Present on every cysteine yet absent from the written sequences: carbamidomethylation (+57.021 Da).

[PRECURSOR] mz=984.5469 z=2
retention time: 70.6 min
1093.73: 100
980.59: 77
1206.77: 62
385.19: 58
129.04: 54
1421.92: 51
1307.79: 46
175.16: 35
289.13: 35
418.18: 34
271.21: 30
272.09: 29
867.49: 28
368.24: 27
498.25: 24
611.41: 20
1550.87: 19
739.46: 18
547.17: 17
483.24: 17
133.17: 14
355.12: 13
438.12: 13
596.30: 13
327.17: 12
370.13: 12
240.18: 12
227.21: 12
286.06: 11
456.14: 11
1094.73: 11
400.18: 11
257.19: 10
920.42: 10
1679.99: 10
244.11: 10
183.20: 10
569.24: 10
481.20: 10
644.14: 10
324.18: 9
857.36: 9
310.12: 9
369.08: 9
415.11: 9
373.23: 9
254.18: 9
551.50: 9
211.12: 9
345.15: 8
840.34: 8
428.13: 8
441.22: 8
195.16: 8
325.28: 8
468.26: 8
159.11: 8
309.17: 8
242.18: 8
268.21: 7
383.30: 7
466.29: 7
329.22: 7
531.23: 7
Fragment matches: 1093.73: y9 | 980.59: y8 | 1206.77: y10 | 385.19: y3 | 1421.92: y12 | 1307.79: y11 | 175.16: y1 | 289.13: b2 | 418.18: b3 | 271.21: y2-NH3 or b2-H2O | 867.49: y7 | 368.24: y3-NH3 | 498.25: y4 | 611.41: y5 | 1550.87: y13 | 739.46: y6 | 547.17: b4 | 1094.73: y9 isotope | 400.18: b3-H2O | 1679.99: y14 | 481.20: y4-NH3 | 644.14: b5-NH3 | 857.36: b7-H2O | 369.08: y3-NH3 isotope | 551.50: b9++
Call: CKEENTIILQQLLPLR
P(correct): 0.98
Mods: only the fixed ones; Elemental formula: C86H150N24O26S; Cleavages seen: 13 of 15; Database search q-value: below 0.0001; From protein: Neurolysin, mitochondrial (NLN, Q9BYT8); Location: 272-287; Residues whose order the peaks leave open: C1-K2, P14-L15

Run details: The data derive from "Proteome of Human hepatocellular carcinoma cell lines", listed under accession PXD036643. Species of origin: Homo sapiens. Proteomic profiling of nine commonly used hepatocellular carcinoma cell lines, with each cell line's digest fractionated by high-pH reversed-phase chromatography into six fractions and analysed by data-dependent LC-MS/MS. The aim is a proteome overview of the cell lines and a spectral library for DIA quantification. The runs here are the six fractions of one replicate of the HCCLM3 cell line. Sample details: run type: fraction series; strain: HCCLM3; material: cultured cells; health: hepatocellular carcinoma; medium: DMEM with 10% fetal bovine serum; extract: whole-cell lysate tryptic peptides, high-pH reversed-phase fractionated; fraction: 1. The enzyme used for digestion was trypsin. Instrument: Q Exactive HF (fragmentation by HCD). Fragments were measured at unit resolution, so match them within 0.5 m/z.